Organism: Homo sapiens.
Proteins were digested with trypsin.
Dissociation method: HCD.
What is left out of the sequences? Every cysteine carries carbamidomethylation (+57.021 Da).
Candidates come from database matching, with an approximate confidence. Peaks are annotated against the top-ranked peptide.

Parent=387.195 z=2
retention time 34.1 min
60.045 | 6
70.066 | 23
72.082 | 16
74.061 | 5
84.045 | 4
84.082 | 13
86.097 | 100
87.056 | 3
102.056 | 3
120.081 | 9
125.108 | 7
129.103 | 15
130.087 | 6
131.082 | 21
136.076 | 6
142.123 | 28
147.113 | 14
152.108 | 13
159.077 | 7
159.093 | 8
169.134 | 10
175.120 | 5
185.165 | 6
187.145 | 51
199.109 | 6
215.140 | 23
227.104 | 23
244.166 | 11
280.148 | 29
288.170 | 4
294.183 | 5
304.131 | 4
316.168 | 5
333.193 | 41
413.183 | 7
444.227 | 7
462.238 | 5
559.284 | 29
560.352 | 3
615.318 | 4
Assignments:
60.045: a1
84.082: Imm-K-NH3
120.081: Imm-F
129.103: y1-H2O
130.087: y1-NH3
131.082: a2
147.113: y1
159.077: b2
294.183: y2
615.318: y5
Interpretation: SASSFFK
Match confidence: good, 90%
Formula: C36H52N8O11
Theoretical neutral mass: 772.3756 Da
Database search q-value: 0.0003
Protein match: 40S small subunit processome assembly factor 1 (FSAF1, Q8NDD1)
Residues the ladder does not order: S1-A2, S3-F5